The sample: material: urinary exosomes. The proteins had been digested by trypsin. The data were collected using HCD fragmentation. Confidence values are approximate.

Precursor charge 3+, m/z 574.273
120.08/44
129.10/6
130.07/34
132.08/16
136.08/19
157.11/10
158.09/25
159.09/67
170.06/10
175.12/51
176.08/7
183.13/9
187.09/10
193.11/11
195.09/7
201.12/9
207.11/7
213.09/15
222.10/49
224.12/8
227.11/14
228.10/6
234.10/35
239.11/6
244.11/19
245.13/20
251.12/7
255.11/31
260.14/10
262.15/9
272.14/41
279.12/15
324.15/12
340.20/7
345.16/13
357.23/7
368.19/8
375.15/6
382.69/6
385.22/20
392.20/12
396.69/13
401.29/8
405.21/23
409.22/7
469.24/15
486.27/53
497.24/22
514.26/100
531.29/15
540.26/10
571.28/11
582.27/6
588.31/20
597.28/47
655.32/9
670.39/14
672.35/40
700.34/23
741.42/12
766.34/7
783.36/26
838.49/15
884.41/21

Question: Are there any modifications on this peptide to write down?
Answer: No.

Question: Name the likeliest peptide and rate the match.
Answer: RDLEWHTWGMFSR
Chance of being right: 99%

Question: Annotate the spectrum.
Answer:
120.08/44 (imm F)
129.10/6 (?)
130.07/34 (?)
132.08/16 (?)
136.08/19 (?)
157.11/10 (y1-18)
158.09/25 (y1-17)
159.09/67 (imm W)
170.06/10 (?)
175.12/51 (y1)
176.08/7 (?)
183.13/9 (?)
187.09/10 (?)
193.11/11 (?)
195.09/7 (?)
201.12/9 (?)
207.11/7 (?)
213.09/15 (?)
222.10/49 (?)
224.12/8 (?)
227.11/14 (?)
228.10/6 (?)
234.10/35 (?)
239.11/6 (HT internal)
244.11/19 (WG internal)
245.13/20 (y2-17)
251.12/7 (?)
255.11/31 (b2-17)
260.14/10 (?)
262.15/9 (y2)
272.14/41 (b2)
279.12/15 (?)
324.15/12 (WH internal)
340.20/7 (?)
345.16/13 (TWG internal)
357.23/7 (a3)
368.19/8 (b3-17)
375.15/6 (WGM internal)
382.69/6 (?)
385.22/20 (b3)
392.20/12 (y3-17)
396.69/13 (?)
401.29/8 (?)
405.21/23 (?)
409.22/7 (y3)
469.24/15 (?)
486.27/53 (a4)
497.24/22 (b4-17)
514.26/100 (b4)
531.29/15 (?)
540.26/10 (y4)
571.28/11 (?)
582.27/6 (b9-18(2+))
588.31/20 (?)
597.28/47 (y5)
655.32/9 (?)
670.39/14 (?)
672.35/40 (a5)
700.34/23 (b5)
741.42/12 (?)
766.34/7 (y6-17)
783.36/26 (y6)
838.49/15 (?)
884.41/21 (y7)

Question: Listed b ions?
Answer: b2, b3, b4 and b5.

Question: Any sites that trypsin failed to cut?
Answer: Missed cleavage count: 1; located after R1.

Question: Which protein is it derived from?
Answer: Maltase-glucoamylase (MGAM, O43451), residues 1144 to 1156.

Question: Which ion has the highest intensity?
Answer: The ion b4 gives the peak at m/z 514.26; it corresponds to the first 4 residues (RDLE), charge 1+.